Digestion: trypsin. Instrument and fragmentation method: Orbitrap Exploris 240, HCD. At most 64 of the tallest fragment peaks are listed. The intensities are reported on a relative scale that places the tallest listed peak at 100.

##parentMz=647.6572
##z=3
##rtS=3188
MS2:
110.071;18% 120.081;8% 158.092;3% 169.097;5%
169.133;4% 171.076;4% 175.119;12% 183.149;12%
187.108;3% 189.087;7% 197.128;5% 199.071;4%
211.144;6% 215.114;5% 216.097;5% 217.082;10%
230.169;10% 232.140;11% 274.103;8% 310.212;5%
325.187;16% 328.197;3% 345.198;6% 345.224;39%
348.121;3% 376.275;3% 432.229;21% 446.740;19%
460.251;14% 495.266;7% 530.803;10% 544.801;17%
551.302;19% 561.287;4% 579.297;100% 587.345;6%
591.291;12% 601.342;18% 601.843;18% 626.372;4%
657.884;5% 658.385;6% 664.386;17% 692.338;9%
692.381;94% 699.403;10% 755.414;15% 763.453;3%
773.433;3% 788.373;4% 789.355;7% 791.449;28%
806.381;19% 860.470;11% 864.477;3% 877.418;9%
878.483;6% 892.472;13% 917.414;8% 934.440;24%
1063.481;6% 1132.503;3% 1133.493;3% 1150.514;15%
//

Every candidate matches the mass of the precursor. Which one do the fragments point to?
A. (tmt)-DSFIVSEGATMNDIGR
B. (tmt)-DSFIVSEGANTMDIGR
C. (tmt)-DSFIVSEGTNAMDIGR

(tmt)-DSFIVSEGANTMDIGR, choice B. Series b and y, matched ions: 15 for A, 17 for B and 15 for C.

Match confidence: 99%
Peaks accounted for: Imm-F 120.081; y(1)-17 158.092; VS-18 internal 169.097; y(1) 175.119; VS internal 187.108; SE-28 internal 189.087; SE-18 internal 199.071; y(2)-17 215.114; NT internal 216.097; SE internal 217.082; tag ion 230.169; y(2) 232.140; SEG internal 274.103; y(3)-17 328.197; b(1) 345.198; y(3) 345.224; TMD internal 348.121; b(2) 432.229; y(4) 460.251; a(3) 551.302; b(3)-18 561.287; b(3) 579.297; y(5) 591.291; a(4) 664.386; y(6) 692.338; b(4) 692.381; a(5) 763.453; b(5)-18 773.433; y(7)-18 788.373; y(7)-17 789.355; b(5) 791.449; y(7) 806.381; b(6)-18 860.470; y(8) 877.418; b(6) 878.483; y(9)-17 917.414; y(9) 934.440; y(10) 1063.481; y(11)-18 1132.503; y(11)-17 1133.493; y(11) 1150.514